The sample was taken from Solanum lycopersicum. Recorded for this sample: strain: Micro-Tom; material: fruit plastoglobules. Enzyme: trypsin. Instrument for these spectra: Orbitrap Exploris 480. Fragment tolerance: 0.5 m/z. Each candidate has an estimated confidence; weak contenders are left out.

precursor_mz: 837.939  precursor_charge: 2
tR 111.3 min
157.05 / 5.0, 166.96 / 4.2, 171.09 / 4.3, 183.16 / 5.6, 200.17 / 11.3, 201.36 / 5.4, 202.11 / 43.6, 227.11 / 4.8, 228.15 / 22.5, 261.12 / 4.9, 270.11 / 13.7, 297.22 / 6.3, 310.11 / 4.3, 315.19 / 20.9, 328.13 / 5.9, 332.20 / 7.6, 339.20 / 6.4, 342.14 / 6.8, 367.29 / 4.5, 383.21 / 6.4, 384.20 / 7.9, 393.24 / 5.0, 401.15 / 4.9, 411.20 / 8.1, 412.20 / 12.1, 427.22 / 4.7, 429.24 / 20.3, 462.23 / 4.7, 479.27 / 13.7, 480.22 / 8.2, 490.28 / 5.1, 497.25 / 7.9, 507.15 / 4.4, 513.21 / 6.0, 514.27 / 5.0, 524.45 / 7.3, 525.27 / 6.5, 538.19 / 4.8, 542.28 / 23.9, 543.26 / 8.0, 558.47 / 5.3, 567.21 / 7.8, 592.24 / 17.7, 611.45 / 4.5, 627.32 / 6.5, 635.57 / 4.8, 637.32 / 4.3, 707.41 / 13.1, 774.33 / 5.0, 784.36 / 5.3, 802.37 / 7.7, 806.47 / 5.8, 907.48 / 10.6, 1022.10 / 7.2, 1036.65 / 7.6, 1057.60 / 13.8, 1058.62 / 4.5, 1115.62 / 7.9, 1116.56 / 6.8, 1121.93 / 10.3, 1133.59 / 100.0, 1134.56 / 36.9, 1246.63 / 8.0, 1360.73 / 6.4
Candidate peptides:
  SNINLPETVDLFGQK, confident
Chemical formula: C74H119N19O25
Matched intensity: 59%
Cleavages seen: 11 of 14
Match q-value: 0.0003
Organism: Solanum lycopersicum
Neutral mass: 1673.863 Da
Annotation: 332.20 y3, 479.27 y4, 592.24 y5, 707.41 y6, 806.47 y7, 907.48 y8, 1036.65 y9, 1133.59 y10, 1246.63 y11, 1360.73 y12, 202.11 b2, 315.19 b3, 429.24 b4, 542.28 b5, 462.23 y4-NH3, 1115.62 y10-H2O, 297.22 b3-H2O, 411.20 b4-H2O, 412.20 b4-NH3, 401.15 a4, 611.45 a6, 543.26 b5 iso1, 1134.56 y10 iso1